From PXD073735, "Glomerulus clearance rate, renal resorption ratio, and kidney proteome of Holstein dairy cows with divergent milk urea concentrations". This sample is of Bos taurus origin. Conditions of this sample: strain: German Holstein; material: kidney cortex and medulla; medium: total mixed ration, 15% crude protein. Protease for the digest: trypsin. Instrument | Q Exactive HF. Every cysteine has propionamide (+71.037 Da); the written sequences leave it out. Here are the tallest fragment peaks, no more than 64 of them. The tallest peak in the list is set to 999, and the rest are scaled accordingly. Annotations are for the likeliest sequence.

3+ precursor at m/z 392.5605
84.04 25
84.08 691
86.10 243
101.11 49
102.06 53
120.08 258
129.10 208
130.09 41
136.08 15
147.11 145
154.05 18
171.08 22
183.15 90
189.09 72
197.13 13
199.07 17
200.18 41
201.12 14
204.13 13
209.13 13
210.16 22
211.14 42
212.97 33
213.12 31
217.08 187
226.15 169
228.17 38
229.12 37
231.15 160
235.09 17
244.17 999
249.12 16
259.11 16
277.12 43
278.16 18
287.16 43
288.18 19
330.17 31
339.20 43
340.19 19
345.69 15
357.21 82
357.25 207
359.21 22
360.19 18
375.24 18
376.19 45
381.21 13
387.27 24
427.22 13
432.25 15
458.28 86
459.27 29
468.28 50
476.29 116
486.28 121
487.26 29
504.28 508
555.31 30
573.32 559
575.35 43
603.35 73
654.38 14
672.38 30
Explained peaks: {"84.04": "Imm-E-H2O", "84.08": "Imm-K-NH3", "86.10": "Imm-L/I", "101.11": "a1", "102.06": "Imm-E", "120.08": "Imm-F", "129.10": "y1-H2O", "130.09": "y1-NH3", "147.11": "y1", "189.09": "int SE-CO", "199.07": "int SE-H2O", "200.18": "a2", "201.12": "int VE-CO", "210.16": "b2-H2O", "211.14": "b2-NH3", "217.08": "int SE", "226.15": "y2-H2O", "228.17": "b2", "229.12": "int VE", "244.17": "y2", "249.12": "int EF-CO", "259.11": "int EF-H2O", "277.12": "int EF", "278.16": "y5-H2O^2+", "287.16": "y5^2+", "330.17": "int SEL", "339.20": "b3-H2O", "340.19": "b3-NH3", "345.69": "b6^2+", "357.21": "b3", "357.25": "y3", "376.19": "int VEF", "427.22": "int SELP", "468.28": "y4-H2O", "476.29": "a4", "487.26": "b4-NH3", "504.28": "b4", "555.31": "y5-H2O", "573.32": "y5", "603.35": "b5", "654.38": "y6-H2O"}
Peptide: KVEFVSELPK (secure, 99%)
PTMs: none
Molecular formula: C55H90N12O16
Precursor error: -0.1 ppm
Taxon: Bos taurus